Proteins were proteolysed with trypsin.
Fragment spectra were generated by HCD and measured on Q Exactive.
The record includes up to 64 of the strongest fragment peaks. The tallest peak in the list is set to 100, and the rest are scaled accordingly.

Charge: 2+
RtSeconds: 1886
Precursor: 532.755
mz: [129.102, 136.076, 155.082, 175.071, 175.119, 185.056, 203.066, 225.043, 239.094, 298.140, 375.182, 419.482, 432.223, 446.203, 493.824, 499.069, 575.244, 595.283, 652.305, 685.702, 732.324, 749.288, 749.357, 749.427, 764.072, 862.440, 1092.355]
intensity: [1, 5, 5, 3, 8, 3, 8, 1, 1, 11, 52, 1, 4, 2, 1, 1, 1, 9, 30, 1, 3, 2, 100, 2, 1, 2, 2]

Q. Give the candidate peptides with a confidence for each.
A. DSLPGYQER
ID confidence: confident, 99%
Alternative assignments: none close

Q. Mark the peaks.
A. 136.076 [immonium Y], 155.082 [internal-PG], 175.071 [a2], 175.119 [y1], 185.056 [b2-H2O], 203.066 [b2], 375.182 [y6²⁺], 432.223 [y3], 446.203 [internal-PGYQ], 575.244 [internal-PGYQE], 595.283 [y4], 652.305 [y5], 732.324 [y6-NH3], 749.357 [y6], 862.440 [y7]

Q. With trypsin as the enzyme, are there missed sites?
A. None.